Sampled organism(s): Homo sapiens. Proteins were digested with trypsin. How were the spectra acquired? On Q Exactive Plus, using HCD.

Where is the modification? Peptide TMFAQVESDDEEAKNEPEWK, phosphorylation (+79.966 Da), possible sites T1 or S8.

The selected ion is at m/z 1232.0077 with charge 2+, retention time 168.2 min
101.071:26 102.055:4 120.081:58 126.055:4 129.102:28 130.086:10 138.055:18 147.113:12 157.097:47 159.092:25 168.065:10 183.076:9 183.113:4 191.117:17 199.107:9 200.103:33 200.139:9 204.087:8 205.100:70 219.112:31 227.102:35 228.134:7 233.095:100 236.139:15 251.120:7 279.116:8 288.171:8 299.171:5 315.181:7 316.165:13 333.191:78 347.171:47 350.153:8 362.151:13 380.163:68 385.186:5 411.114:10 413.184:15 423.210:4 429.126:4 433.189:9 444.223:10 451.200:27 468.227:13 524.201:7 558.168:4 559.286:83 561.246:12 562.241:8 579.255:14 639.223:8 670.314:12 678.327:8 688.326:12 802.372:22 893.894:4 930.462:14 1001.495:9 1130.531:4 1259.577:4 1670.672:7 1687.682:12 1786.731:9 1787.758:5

The evidence from b2 at 233.095, b3 at 380.163 and b4 at 451.200 fits S8 and not T1. The modification is placed on S8, which gives TMFAQVES(+79.97)DDEEAKNEPEWK.

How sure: 99%
Fragment annotation:
m/z 101.071: immonium Q
m/z 102.055: immonium E
m/z 120.081: immonium F
m/z 129.102: y1-H2O
m/z 130.086: y1-NH3
m/z 147.113: y1
m/z 159.092: immonium W
m/z 191.117: internal FA-CO
m/z 199.107: internal EP-CO
m/z 200.103: internal AQ
m/z 200.139: internal AK
m/z 205.100: a2
m/z 219.112: internal FA
m/z 227.102: internal EP
m/z 228.134: internal QV
m/z 233.095: b2
m/z 251.120: internal MF-CO
m/z 279.116: internal MF
m/z 299.171: internal AQV
m/z 315.181: y2-H2O
m/z 316.165: y2-NH3
m/z 333.191: y2
m/z 347.171: internal FAQ
m/z 350.153: internal MFA
m/z 362.151: b3-H2O
m/z 380.163: b3
m/z 413.184: internal PEW
m/z 433.189: b4-H2O
m/z 444.223: y3-H2O
m/z 451.200: b4
m/z 559.286: y4
m/z 561.246: b5-H2O
m/z 579.255: b5
m/z 670.314: y5-H2O
m/z 678.327: b6
m/z 688.326: y5
m/z 802.372: y6
m/z 893.894: y15-H3PO4²⁺
m/z 930.462: y7
m/z 1001.495: y8
m/z 1259.577: y10